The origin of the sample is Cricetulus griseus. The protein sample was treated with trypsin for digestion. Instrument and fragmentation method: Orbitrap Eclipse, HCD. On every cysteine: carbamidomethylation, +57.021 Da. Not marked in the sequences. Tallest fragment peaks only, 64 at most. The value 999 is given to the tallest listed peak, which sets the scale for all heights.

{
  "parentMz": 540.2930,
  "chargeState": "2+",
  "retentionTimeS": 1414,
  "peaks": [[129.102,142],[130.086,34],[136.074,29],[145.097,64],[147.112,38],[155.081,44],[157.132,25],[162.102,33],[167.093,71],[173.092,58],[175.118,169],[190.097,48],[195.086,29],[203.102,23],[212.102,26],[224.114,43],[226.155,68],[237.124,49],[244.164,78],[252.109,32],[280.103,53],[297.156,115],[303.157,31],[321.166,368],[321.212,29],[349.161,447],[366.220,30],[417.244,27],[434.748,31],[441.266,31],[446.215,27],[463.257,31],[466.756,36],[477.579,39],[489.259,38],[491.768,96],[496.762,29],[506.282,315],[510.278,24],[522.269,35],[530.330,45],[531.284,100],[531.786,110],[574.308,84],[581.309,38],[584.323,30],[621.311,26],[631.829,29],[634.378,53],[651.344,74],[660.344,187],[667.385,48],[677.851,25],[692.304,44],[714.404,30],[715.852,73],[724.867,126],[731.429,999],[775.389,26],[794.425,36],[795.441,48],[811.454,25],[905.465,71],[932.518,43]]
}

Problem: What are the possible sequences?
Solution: PGGHPKPPHR - 99%

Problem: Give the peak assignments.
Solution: 731.429 y6; 349.161 b4; 321.166 a4; 506.282 y4; 175.118 y1; 531.786 p-NH3^2; 531.284 p-H2O^2; 491.768 y9^2; 574.308 b6; 167.093 internal GH-CO; 905.465 b9; 226.155 internal PK; 634.378 y5; 155.081 b2; 489.259 y4-NH3; 252.109 internal GGH; 463.257 y8^2; 434.748 y7^2; 714.404 y6-NH3; 366.220 y6^2; 195.086 internal GH; 446.215 b5; 212.102 b3